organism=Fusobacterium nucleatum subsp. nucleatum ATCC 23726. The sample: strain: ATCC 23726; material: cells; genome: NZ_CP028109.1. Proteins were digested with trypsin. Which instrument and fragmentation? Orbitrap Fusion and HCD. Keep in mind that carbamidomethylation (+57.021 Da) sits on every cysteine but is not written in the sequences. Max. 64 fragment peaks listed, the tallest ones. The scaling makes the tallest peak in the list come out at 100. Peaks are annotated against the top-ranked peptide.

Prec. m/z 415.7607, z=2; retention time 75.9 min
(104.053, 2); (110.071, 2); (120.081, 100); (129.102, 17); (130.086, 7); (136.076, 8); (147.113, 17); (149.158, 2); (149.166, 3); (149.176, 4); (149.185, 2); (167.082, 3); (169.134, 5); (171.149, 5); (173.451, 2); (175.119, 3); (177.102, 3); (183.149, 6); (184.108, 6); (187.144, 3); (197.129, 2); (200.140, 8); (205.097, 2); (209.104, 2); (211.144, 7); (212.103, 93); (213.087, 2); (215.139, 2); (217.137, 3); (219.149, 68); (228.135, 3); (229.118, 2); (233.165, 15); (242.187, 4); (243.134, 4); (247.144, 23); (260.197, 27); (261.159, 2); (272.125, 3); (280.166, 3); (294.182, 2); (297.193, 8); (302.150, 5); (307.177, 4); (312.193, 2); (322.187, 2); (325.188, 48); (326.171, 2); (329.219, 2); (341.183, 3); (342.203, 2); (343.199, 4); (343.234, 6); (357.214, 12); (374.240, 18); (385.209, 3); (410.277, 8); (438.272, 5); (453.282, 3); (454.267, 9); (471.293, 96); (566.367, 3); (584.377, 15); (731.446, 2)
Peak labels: y1 +K (147.11), y2 +I (260.20), y3 +N (374.24), y4 +P (471.29), y5 +I (584.38), y6 +F (731.45), b2 +VF (247.14), y1-H2O (129.10), y1-NH3 (130.09), y2-H2O (242.19), y3-NH3 (357.21), y4-H2O (453.28), y4-NH3 (454.27), a2 (219.15), internal IP-CO (183.15), internal PN-CO (184.11), internal NI-CO (200.14), internal IP (211.14), internal PN (212.10), internal NI (228.14), internal FI-CO (233.17), internal FI (261.16), internal IPN (325.19), internal IPNI (438.27), immonium F (120.08)
Proposed peptide: VFIPNIK
ID confidence: 99%
Mods: none | Chemical formula: C41H67N9O9 | Calculated monoisotopic mass: 829.5062 Da | Precursor mass error: +0.8 ppm | Intensity explained: 83% | Source protein: ABC transporter, permease protein (potB, D5REN7) | Protein positions: 196-202 | Protein's organism: Fusobacterium nucleatum